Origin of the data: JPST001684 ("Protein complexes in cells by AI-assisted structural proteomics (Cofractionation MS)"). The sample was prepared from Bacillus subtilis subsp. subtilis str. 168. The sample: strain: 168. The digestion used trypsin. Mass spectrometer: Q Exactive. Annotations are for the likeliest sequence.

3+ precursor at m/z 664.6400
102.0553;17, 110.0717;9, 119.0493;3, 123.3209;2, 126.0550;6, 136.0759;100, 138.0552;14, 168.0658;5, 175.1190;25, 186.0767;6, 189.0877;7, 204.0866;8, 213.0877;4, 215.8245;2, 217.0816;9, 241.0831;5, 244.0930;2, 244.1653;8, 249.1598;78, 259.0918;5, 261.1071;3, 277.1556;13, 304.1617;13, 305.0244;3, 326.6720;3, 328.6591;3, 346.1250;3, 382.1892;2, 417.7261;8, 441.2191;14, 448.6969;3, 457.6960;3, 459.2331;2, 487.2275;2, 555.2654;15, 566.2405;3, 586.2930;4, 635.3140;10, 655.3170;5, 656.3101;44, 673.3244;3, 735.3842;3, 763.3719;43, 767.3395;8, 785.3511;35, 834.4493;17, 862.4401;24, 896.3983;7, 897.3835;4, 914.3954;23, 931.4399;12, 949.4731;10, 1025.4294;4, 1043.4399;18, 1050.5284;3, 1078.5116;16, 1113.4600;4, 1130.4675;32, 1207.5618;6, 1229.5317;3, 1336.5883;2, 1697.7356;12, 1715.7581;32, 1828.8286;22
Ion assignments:
175.1190,y1
304.1617,y2
441.2191,y3
555.2654,y4
656.3101,y5
328.6591,y5^2
785.3511,y6
914.3954,y7
457.6960,y7^2
1043.4399,y8
1130.4675,y9
1229.5317,y10
1715.7581,y14
1828.8286,y15
277.1556,b2
635.3140,b5
763.3719,b6
382.1892,b6^2
862.4401,b7
949.4731,b8
1078.5116,b9
1207.5618,b10
1336.5883,b11
767.3395,y6-18
448.6969,y7-18^2
1025.4294,y8-18
1697.7356,y14-18
249.1598,a2
834.4493,a7
189.0877,internal SE-28
217.0816,internal SE
241.0831,internal EE-18
244.0930,internal DQ
259.0918,internal EE
346.1250,internal SEE
487.2275,internal SRDQ
102.0553,imm(E)
110.0717,imm(H)
136.0759,imm(Y)
Call: YISRDQVSEEETNHER - 99%
Calculated mass: 1990.8981 Da; Precursor mass error: +0.1 ppm; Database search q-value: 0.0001; Protein match: Elongation factor Ts (tsf, P80700); Location: 191-206; Species: Bacillus subtilis